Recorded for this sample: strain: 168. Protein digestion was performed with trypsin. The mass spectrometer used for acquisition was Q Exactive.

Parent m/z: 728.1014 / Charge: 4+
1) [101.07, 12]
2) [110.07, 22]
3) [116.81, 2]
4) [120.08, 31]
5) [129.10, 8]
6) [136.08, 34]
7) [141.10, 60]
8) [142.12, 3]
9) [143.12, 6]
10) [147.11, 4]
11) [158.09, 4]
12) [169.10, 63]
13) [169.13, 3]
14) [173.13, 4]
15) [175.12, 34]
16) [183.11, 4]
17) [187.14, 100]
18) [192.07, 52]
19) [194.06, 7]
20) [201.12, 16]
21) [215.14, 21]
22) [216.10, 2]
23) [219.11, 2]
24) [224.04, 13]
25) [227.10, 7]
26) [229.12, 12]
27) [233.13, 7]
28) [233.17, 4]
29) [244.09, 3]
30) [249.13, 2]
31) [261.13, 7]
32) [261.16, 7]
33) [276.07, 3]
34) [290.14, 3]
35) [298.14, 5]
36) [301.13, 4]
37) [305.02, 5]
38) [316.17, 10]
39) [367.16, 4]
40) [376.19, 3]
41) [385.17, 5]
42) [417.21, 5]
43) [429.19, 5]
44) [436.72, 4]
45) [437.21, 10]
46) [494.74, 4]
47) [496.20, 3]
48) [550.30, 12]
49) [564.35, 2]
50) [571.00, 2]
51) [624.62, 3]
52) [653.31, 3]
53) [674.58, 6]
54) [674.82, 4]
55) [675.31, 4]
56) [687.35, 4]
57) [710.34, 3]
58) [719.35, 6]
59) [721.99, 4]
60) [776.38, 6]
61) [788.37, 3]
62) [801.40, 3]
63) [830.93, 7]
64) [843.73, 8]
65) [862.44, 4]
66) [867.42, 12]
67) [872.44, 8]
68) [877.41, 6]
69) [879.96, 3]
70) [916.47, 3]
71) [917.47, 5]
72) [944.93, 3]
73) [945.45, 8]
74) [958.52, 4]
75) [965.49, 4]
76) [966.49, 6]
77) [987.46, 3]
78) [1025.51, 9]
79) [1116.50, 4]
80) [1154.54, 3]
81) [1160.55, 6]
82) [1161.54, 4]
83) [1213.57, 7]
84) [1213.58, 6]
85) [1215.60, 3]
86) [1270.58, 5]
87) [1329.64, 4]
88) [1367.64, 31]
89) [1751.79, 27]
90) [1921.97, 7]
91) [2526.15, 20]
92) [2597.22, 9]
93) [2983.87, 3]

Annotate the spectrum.
  175.12 y1
  290.14 y2
  437.21 y3
  219.11 y3 2+
  550.30 y4
  687.35 y5
  801.40 y6
  872.44 y7
  436.72 y7 2+
  987.46 y8
  1116.50 y9
  1213.57 y10
  1270.58 y11
  1367.64 y12
  1751.79 y16
  944.93 y17 2+
  215.14 b2
  158.09 y1-NH3
  675.31 y12-H2O 2+
  187.14 a2
  141.10 internal PA-CO
  169.10 internal PA
  173.13 internal TV-CO
  183.11 internal TV-H2O
  201.12 internal TV
  227.10 internal PE
  233.17 internal LF-CO
  261.16 internal LF
  298.14 internal PEA
  316.17 internal PAF
  376.19 internal LFD
  385.17 internal PEAS
  417.21 internal PAFT
  429.19 internal QYH
  496.20 internal PGPED
  101.07 immonium Q
  110.07 immonium H
  120.08 immonium F
  136.08 immonium Y

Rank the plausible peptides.
TLPAFTVQYHPEASPGPEDANHLFDR 0.99

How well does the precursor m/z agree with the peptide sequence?
Theoretical m/z = 728.1018, thus error = -0.5 ppm.